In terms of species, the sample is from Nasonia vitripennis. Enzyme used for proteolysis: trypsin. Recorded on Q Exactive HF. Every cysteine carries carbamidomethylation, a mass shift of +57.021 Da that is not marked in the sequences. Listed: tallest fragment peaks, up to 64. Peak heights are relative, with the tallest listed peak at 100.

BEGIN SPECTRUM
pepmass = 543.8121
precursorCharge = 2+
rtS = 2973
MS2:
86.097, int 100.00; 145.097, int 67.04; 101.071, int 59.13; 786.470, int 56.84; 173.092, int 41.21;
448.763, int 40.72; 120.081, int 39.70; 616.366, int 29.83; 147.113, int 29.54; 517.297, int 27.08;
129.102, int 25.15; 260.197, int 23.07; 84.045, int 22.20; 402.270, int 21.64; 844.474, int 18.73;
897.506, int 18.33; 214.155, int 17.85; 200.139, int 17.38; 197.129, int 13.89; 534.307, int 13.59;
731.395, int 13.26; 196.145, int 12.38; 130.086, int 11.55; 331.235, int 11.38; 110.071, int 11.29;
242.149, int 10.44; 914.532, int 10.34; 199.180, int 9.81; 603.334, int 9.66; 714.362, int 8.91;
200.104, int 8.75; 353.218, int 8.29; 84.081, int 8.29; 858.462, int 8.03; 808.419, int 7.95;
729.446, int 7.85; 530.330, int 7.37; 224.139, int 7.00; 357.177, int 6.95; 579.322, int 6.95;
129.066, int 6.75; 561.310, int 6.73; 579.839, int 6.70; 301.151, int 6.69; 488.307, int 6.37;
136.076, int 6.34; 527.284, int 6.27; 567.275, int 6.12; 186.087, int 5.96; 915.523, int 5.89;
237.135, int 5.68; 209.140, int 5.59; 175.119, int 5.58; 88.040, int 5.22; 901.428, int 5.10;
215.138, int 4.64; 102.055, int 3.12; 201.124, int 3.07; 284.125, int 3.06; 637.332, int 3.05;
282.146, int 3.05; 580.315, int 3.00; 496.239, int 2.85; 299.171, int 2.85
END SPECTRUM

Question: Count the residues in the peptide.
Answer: 11 amino acid residues.

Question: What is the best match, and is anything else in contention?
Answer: TAQGLVDAALK
Probability: 99%

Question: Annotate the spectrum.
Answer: y1 (147.113), y2 (260.197), y3 (331.235), y4 (402.270), y5 (517.297), y6 (616.366), y7 (729.446), y8 (786.470), y9 (914.532), b2 (173.092), b3 (301.151), y1-H2O (129.102), y1-NH3 (130.086), y9-NH3 (897.506), y9-H2O++ (448.763), b3-NH3 (284.125), a2 (145.097), int. QG (186.087), int. AQ (200.104), int. QGL (299.171), int. VDAA (357.177), Q-NH3 immonium (84.045), K-NH3 immonium (84.081), L/I immonium (86.097), D immonium (88.040), Q immonium (101.071)